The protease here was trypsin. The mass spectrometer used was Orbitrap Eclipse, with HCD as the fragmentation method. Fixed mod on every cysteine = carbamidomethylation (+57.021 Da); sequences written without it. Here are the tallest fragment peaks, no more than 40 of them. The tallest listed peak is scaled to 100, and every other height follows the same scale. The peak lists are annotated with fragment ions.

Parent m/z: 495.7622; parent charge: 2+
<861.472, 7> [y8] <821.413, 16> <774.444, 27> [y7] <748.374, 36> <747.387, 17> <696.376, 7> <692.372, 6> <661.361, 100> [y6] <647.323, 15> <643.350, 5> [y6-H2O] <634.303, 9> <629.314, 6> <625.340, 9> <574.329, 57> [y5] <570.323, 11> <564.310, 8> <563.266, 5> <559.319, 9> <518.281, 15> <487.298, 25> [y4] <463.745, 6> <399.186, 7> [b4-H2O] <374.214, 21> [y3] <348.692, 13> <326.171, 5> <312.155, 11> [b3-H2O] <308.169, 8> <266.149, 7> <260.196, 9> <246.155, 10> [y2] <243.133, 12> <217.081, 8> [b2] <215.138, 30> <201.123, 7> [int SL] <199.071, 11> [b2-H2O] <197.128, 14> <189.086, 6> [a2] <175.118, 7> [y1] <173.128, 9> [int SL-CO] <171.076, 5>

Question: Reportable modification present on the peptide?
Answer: Nope.

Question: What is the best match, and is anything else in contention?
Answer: ESLSSLQAR (confidence 99%)

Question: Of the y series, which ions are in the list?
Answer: y1, y2, y3, y4, y5, y6, y7 and y8.

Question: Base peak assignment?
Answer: Peak at m/z 661.361, assigned y6: the last 6 residues (SSLQAR), charge 1+.

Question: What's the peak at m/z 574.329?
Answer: m/z 574.329 represents y5, namely the last 5 residues (SLQAR), charge 1+.

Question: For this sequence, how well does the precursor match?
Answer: Theoretical m/z 495.7644; mass error -4.4 ppm.